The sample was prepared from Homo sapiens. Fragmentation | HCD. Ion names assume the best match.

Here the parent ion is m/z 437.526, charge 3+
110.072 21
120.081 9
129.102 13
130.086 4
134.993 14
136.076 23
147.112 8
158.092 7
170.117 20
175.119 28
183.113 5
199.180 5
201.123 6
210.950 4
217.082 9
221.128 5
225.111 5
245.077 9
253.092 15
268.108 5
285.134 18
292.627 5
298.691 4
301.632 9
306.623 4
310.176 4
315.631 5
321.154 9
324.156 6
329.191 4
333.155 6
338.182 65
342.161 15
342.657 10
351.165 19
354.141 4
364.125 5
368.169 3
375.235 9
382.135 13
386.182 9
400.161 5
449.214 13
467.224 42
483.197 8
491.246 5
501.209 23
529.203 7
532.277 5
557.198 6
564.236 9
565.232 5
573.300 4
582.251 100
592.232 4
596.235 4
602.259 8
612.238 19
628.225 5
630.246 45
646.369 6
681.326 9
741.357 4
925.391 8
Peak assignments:
* 110.072 = Imm-H
* 120.081 = Imm-F
* 136.076 = Imm-Y
* 158.092 = y1-NH3
* 175.119 = y1
* 217.082 = internal DE-CO
* 221.128 = a2
* 225.111 = y3-H2O++
* 245.077 = internal DE
* 253.092 = internal HD
* 285.134 = internal FH
* 306.623 = b5-H2O++
* 315.631 = b5++
* 321.154 = y2-NH3
* 338.182 = y2
* 364.125 = internal HDE-H2O
* 368.169 = b3-H2O
* 382.135 = internal HDE
* 386.182 = b3
* 400.161 = internal FHD
* 449.214 = y3-H2O
* 467.224 = y3
* 483.197 = b4-H2O
* 501.209 = b4
* 529.203 = internal FHDE
* 564.236 = y4-H2O
* 582.251 = y4
* 602.259 = a5
* 612.238 = b5-H2O
* 630.246 = b5
* 681.326 = y5
* 925.391 = y7
Assignment: TFHDEVDEYR
P(correct): 0.99
Elemental formula: C57H79N15O21 | Theoretical neutral mass: 1309.5575 Da | Protein's organism: Homo sapiens | Measured neutral mass: 1309.556 Da | Order not fixed by the main ion series: T1-H3